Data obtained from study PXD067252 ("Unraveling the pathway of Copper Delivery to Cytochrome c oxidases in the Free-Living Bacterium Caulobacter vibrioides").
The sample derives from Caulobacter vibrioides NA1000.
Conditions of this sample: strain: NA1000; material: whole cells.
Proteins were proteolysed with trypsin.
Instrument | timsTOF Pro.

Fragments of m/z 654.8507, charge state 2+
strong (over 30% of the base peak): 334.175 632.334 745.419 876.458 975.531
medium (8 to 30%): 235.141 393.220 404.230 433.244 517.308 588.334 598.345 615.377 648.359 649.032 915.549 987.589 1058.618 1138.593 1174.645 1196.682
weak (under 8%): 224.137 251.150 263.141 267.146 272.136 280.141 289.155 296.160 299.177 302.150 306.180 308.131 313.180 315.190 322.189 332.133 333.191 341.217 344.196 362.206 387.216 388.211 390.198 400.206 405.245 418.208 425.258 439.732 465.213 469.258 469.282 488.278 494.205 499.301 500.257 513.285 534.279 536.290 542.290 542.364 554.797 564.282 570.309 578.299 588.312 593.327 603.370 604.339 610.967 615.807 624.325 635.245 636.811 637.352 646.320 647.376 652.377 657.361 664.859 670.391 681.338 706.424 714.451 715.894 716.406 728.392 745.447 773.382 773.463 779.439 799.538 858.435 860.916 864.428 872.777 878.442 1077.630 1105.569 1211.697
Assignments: y3 +TQR 404.230; y4 +L 517.308; y5 +D 632.334; y6 +L 745.419; y7 +M 876.458; y8 +V 975.531; y9 +Y 1138.593; b3 +VAY 334.175; b4 +V 433.244; b5 +M 564.282; y4-H2O 499.301; y6-NH3 728.392; y7-H2O 858.435; a3 306.180; a5 536.290; internal AYVM 465.213
ID: VAYVMLDLTQR - very high, 99%
Mods: none
Elemental formula: C58H97N15O17S
Monoisotopic mass: 1307.6908 Da
Precursor error: -3.0 ppm
Explained intensity: 49%
Bond coverage: 7 of 10
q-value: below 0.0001
Taxon: Caulobacter vibrioides
Stretches of unproven order: V1-A2, T9-R11